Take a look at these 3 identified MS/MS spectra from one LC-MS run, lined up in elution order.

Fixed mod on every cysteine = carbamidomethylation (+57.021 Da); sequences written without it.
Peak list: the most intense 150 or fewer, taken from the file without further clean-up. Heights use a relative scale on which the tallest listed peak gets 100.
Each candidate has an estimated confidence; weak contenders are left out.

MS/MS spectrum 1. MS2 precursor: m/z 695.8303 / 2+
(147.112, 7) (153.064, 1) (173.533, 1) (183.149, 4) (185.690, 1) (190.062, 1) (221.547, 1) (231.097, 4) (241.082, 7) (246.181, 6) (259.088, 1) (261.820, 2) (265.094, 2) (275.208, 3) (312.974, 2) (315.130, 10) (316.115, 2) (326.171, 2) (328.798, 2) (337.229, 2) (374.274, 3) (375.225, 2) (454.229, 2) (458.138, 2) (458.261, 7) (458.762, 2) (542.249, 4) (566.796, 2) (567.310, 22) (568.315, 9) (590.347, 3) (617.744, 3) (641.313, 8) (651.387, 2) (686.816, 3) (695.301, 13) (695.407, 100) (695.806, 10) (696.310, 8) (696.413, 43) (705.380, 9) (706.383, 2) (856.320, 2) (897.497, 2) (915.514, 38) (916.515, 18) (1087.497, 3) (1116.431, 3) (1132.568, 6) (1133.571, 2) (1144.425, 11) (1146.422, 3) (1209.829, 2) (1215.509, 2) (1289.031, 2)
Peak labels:
| m/z | ion |
|---|---|
| 147.11 | y1 +K |
| 275.21 | y2 +K |
| 374.27 | y3 +V |
| 590.35 | y5 +SE |
| 705.38 | y6 +D |
| 915.51 | y8 +PI |
| 458.26 | y8 2+ |
| 1132.57 | y10 +GC |
| 566.80 | y10 2+ |
| 259.09 | b2 +EE |
| 316.12 | b3 +G |
| 1116.43 | b10 |
| 897.50 | y8-H2O |
| 241.08 | b2-H2O |
| 458.14 | b4-H2O |
| 231.10 | a2 |
| 686.82 | precursor-H2O 2+ |
| 326.17 | int(PID) |
| 542.25 | int(PIDSE) |
| 641.31 | int(PIDSEV) |
| 458.76 | y8 2+ isotope |
| 706.38 | y6 isotope |
| 916.52 | y8 isotope |
| 1133.57 | y10 isotope |
Shortlist:
- EEGCPIDSEVKK: 99%

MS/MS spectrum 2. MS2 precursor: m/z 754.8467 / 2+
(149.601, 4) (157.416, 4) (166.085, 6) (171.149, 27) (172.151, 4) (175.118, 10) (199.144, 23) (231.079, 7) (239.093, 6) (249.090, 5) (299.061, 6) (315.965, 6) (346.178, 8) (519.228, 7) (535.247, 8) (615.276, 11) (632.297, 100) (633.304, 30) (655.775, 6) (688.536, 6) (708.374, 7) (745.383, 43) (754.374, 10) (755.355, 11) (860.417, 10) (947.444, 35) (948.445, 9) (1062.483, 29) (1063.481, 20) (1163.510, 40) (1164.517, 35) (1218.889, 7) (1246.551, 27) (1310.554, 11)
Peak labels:
| m/z | ion |
|---|---|
| 175.12 | y1 +R |
| 535.25 | y5 |
| 632.30 | y6 +P |
| 745.38 | y7 +L |
| 860.42 | y8 +D |
| 947.44 | y9 +S |
| 1062.48 | y10 +D |
| 1163.51 | y11 +T |
| 1310.55 | y12 +M[Oxidation] |
| 655.78 | y12 2+ |
| 199.14 | b2 +VV |
| 346.18 | b3 +M[Oxidation] |
| 615.28 | y6-NH3 |
| 1246.55 | y12-CH4SO |
| 171.15 | a2 |
| 231.08 | int(M[Oxidation]T-H2O) |
| 249.09 | int(M[Oxidation]T) |
| 172.15 | a2 isotope |
| 633.30 | y6 isotope |
| 948.45 | y9 isotope |
| 1063.48 | y10 isotope |
| 1164.52 | y11 isotope |
Shortlist:
- VVM[Oxidation]TDSDLPTGSDR: 99%

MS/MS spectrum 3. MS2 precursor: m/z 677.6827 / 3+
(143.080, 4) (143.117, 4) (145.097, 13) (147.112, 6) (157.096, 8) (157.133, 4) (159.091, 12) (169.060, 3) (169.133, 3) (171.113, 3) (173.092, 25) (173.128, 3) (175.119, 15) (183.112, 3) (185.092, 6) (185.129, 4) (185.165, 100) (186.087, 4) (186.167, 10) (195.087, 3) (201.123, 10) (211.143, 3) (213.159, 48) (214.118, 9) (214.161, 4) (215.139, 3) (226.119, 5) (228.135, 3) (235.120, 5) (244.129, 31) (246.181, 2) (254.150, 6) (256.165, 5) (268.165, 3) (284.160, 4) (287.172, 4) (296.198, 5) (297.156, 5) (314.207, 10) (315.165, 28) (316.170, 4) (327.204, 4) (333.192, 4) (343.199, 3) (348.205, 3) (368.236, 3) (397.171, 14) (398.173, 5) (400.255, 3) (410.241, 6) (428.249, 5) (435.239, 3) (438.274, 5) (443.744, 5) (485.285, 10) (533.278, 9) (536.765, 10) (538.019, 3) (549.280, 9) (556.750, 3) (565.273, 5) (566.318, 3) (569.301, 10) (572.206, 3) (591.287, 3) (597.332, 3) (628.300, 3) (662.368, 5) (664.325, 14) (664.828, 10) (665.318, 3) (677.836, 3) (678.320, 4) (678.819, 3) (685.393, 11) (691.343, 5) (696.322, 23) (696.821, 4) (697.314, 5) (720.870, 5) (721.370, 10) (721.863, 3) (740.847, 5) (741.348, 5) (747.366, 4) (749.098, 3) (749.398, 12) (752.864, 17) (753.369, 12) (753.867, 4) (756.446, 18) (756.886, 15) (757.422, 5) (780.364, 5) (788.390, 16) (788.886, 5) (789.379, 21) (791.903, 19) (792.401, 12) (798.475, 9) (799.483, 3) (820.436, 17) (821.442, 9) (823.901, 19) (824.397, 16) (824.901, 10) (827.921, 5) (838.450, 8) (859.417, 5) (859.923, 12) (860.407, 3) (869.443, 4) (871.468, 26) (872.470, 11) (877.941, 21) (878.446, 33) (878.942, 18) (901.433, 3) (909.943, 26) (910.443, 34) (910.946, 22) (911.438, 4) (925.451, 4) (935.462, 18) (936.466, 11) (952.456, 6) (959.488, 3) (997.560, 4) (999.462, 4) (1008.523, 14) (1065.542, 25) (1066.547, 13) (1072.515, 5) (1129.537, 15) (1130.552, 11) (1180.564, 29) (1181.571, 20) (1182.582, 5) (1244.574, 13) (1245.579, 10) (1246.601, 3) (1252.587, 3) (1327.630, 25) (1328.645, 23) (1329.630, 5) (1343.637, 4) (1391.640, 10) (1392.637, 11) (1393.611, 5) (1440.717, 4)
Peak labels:
| m/z | ion |
|---|---|
| 175.12 | y1 +R |
| 435.24 | y3 +IM[Oxidation] |
| 549.28 | y4 +N |
| 662.37 | y5 +I |
| 749.40 | y6 +S |
| 820.44 | y7 +A |
| 935.46 | y8 +D |
| 1072.52 | y9 +H |
| 536.77 | y9 2+ |
| 1129.54 | y10 +G |
| 565.27 | y10 2+ |
| 1244.57 | y11 +D |
| 1391.64 | y12 +F |
| 696.32 | y12 2+ |
| 752.86 | y13 2+ +L |
| 788.39 | y14 2+ +A |
| 823.90 | y15 2+ +A |
| 859.42 | y16 2+ +A |
| 909.94 | y17 2+ +T |
| 959.49 | y18 2+ +V |
| 213.16 | b2 +IV |
| 314.21 | b3 +T |
| 485.29 | y4-CH4SO |
| 871.47 | y8-CH4SO |
| 1008.52 | y9-CH4SO |
| 1065.54 | y10-CH4SO |
| 533.28 | y10-CH4SO 2+ |
| 1180.56 | y11-CH4SO |
| 1327.63 | y12-CH4SO |
| 664.33 | y12-CH4SO 2+ |
| 1440.72 | y13-CH4SO |
| 720.87 | y13-CH4SO 2+ |
| 791.90 | y15-CH4SO 2+ |
| 877.94 | y17-CH4SO 2+ |
| 901.43 | y17-NH3 2+ |
| 296.20 | b3-H2O |
| 438.27 | b5-H2O |
| 185.17 | a2 |
| 214.12 | int(AAA) |
| 226.12 | int(TAA-H2O) |
| 244.13 | int(TAA) |
| 256.17 | int(AAL) |
| 297.16 | int(SIN-H2O) |
| 315.17 | int(SIN) |
| 327.20 | int(AAAL) |
| 343.20 | int(VTAA) |
| 428.25 | int(SINI) |
| 186.17 | a2 isotope |
| 214.16 | b2 isotope |
| 316.17 | int(SIN) isotope |
| 664.83 | y12-CH4SO 2+ isotope |
| 696.82 | y12 2+ isotope |
| 753.37 | y13 2+ isotope |
| 753.87 | y13 2+ 2nd isotope |
| 788.89 | y14 2+ isotope |
| 792.40 | y15-CH4SO 2+ isotope |
| 821.44 | y7 isotope |
| 824.40 | y15 2+ isotope |
| 824.90 | y15 2+ 2nd isotope |
| 872.47 | y8-CH4SO isotope |
| 878.45 | y17-CH4SO 2+ isotope |
| 878.94 | y17-CH4SO 2+ 2nd isotope |
| 910.44 | y17 2+ isotope |
| 910.95 | y17 2+ 2nd isotope |
| 936.47 | y8 isotope |
| 1066.55 | y10-CH4SO isotope |
| 1181.57 | y11-CH4SO isotope |
| 1182.58 | y11-CH4SO 2nd isotope |
| 1245.58 | y11 isotope |
| 1392.64 | y12 isotope |
Shortlist:
- IVTAAALFDGHDASINIM[Oxidation]R: 99%

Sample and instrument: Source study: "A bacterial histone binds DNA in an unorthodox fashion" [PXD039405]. Recorded for this sample: organism: Bdellovibrio bacteriovorus; material: cells; extract: whole cell extract; method: Q Exactive, HCD, 120 min gradient. Peptides were produced with trypsin as the protease. The peptide ions were fragmented by HCD.